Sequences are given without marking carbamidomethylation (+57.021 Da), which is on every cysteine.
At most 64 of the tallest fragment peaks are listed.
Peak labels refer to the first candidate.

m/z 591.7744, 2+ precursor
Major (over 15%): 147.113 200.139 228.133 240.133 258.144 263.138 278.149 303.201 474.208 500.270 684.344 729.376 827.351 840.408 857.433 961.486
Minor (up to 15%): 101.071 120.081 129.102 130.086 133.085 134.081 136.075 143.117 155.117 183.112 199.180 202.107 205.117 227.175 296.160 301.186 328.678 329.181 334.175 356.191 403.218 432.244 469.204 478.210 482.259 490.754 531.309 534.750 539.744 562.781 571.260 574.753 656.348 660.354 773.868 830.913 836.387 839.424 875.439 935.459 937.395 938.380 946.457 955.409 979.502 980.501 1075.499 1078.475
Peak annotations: 147.113 is y1, 303.201 is y3, 432.244 is y4, 531.309 is y5, 660.354 is y6, 827.351 is y7, 955.409 is y8, 478.210 is y8++, 534.750 is y9++, 228.133 is b2, 356.191 is b3, 129.102 is y1-H2O, 130.086 is y1-NH3, 729.376 is y7-H3PO4, 857.433 is y8-H3PO4, 937.395 is y8-H2O, 938.380 is y8-NH3, 469.204 is y8-H2O++, 200.139 is a2, 101.071 is Imm-Q
Candidate: NLQS(ph)EVEGVK
Confidence: confident
Competing matches: none close
PTMs: phosphorylation on S4; Calculated mass: 1181.5329 Da; Mass error: +1.1 ppm; Bond coverage: 8 of 9; Protein's organism: Homo sapiens; Observed mass: 1181.534 Da; Residues the ladder does not order: G8-V9

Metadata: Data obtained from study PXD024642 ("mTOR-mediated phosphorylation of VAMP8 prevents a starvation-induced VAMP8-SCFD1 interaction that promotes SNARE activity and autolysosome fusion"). Biological source: Homo sapiens. The protein sample was treated with trypsin for digestion. Instrument = LTQ Orbitrap; fragmentation = HCD.